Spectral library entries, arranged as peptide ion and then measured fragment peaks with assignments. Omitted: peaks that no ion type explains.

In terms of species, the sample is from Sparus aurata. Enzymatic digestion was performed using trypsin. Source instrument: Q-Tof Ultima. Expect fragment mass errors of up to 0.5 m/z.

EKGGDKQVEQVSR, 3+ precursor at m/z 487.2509
<peaks>
175.13=10 <y1>
240.14=26 <b2-18>
245.14=17 <y2-17 or y4(2+)>
258.12=8 <b2>
262.16=19 <y2>
344.21=8 <y3-17 or a4>
354.19=13 <b4-18>
361.24=28 <y3>
423.26=10 <y7(2+)>
469.23=33 <b5-18>
471.29=15 <y4-18>
472.28=23 <y4-17>
489.31=67 <y4>
597.33=12 <b6-18>
618.35=100 <y5>
700.42=7 <y6-17>
717.43=90 <y6>
725.39=20 <b7-18>
827.46=23 <y7-18>
828.47=30 <y7-17>
845.50=43 <y7>
973.53=7 <y8>
1202.66=14 <y11>
</peaks>
P(correct): 99%

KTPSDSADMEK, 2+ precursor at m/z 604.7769
<peaks>
129.11=12 <y1-18>
212.15=6 <b2-18>
230.16=8 <b2>
258.16=11 <y2-18>
276.17=11 <y2>
407.22=27 <y3>
522.25=22 <y4>
593.29=13 <y5>
662.32=3 <y6-18>
680.33=36 <y6>
784.39=4 <b8-18>
795.36=26 <y7>
802.41=6 <b8>
864.38=7 <y8-18>
882.40=50 <y8>
961.44=12 <y9-18>
979.45=100 <y9>
1080.51=11 <y10>
</peaks>
P(correct): 99%